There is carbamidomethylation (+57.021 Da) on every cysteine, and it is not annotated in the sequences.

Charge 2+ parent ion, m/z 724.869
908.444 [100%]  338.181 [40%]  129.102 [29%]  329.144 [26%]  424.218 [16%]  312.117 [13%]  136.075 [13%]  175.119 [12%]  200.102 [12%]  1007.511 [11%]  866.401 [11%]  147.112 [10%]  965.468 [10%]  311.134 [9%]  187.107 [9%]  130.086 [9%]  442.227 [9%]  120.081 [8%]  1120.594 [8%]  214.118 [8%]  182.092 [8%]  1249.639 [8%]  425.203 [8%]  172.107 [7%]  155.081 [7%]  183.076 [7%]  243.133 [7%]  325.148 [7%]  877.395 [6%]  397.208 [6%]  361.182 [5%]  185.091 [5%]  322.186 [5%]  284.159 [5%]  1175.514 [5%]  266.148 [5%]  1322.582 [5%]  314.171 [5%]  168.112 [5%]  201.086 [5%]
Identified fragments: [(175.12, "y1"), (338.18, "y2"), (908.44, "y8"), (1007.51, "y9"), (1120.59, "y10"), (1249.64, "y11"), (200.10, "b2"), (329.14, "b3"), (442.23, "b4"), (182.09, "b2-H2O"), (183.08, "b2-NH3"), (311.13, "b3-H2O"), (312.12, "b3-NH3"), (424.22, "b4-H2O"), (425.20, "b4-NH3"), (172.11, "a2"), (187.11, "int VS"), (201.09, "int AE"), (243.13, "int EL"), (314.17, "int AEL"), (136.08, "imm Y")]
Leading candidate: QAELVPATVSDYR
Confidence: confident, 99%
Other possibilities: none in contention
Formula: C63H101N17O22
Calculated mass: 1447.7307 Da
Intensity explained: 69%
Bond coverage: 6 of 12
Residues the ladder does not order: Q1-A2, P6-D11

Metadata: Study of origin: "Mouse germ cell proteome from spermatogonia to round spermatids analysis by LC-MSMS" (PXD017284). The biological material was derived from Mus musculus. Experimental condition: material: male germ cells; fraction: fraction 1. enzyme=trypsin. For these measurements the instrument was Q Exactive HF and fragmentation was done by HCD.